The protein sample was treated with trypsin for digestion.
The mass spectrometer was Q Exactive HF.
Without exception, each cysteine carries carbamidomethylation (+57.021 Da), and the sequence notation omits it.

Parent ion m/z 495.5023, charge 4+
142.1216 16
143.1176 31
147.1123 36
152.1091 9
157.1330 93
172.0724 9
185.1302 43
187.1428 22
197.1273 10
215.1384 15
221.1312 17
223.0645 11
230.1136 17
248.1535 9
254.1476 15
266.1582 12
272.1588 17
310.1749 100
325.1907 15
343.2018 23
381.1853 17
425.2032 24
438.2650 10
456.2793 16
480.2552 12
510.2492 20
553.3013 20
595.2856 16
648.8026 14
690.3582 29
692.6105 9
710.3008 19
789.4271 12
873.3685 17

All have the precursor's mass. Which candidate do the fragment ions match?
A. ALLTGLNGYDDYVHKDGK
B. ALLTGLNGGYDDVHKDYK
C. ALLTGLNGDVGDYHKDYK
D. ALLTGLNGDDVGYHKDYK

B; ALLTGLNGGYDDVHKDYK. b and y ion matches: 4 for A, 10 for B, 8 for C and 8 for D.

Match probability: 0.99
Assignments: 147.1123 is y1; 157.1330 is a2; 172.0724 is int(NG); 185.1302 is b2; 187.1428 is int(LT-CO); 197.1273 is int(LT-H2O); 215.1384 is int(LT); 272.1588 is int(LTG); 310.1749 is y2; 425.2032 is y3; 438.2650 is b5-H2O; 456.2793 is b5; 480.2552 is int(DVHK); 510.2492 is y8++; 553.3013 is y4; 648.8026 is y11++; 690.3582 is y5; 789.4271 is y6